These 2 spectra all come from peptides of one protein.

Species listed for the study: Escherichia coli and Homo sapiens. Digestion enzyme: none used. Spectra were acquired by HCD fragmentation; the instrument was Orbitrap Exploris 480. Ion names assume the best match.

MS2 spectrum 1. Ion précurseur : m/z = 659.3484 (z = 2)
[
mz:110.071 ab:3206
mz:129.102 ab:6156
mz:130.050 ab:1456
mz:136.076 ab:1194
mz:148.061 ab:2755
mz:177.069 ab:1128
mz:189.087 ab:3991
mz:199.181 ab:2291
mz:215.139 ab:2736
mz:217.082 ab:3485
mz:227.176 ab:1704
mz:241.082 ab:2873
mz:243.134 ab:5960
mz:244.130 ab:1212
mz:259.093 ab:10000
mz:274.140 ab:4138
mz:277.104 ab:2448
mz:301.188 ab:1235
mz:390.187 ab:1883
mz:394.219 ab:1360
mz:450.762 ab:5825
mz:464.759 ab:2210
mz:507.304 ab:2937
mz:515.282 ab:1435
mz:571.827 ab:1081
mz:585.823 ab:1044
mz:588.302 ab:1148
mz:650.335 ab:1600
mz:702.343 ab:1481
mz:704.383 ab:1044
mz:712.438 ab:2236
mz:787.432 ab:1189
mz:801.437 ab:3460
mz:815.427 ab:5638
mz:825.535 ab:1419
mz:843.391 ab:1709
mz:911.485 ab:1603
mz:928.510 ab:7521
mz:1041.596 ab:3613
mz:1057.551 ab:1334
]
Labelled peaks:
148.061 y1
277.104 y2
390.187 y3
217.082 b2
588.302 b5
702.343 b6
815.427 b7
928.510 b8
464.759 b8(2+)
1041.596 b9
585.823 b10(2+)
130.050 y1-18
259.093 y2-18
911.485 b8-17
189.087 a2
787.432 a7
199.181 internal II-28
215.139 internal LE-28
227.176 internal II
243.134 internal LE
244.130 internal DK
Assignment: SEDKKNIILEE (99%)

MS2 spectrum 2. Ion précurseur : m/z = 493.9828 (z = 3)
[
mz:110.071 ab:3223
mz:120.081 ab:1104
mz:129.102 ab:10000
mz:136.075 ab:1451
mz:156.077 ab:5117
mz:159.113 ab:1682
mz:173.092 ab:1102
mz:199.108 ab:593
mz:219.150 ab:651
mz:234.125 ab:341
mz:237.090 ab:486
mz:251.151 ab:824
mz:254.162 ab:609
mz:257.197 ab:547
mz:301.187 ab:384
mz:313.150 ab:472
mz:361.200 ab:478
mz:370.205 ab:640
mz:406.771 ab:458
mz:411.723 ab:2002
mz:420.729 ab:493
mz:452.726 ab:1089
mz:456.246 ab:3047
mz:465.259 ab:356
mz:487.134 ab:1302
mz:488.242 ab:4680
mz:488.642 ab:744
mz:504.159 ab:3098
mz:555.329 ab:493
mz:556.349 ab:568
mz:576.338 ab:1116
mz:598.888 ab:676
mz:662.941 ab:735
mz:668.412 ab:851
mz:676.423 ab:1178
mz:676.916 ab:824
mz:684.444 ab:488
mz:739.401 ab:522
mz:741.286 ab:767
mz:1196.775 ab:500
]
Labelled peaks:
156.077 y1
555.329 y5
668.412 y6
676.423 y12(2+)
556.349 b5
684.444 b6
406.771 b7(2+)
1196.775 b11
598.888 b11(2+)
662.941 b12(2+)
110.071 immonium H
Assignment: KDAIKKKLTGIKH (99%)

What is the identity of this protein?
Cofilin-1 (CFL1, P23528, Homo sapiens).

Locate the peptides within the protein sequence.
SEDKKNIILEE (41-51), KDAIKKKLTGIKH (121-133).

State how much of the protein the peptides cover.
Sequence coverage is 14% (24 of 166 residues).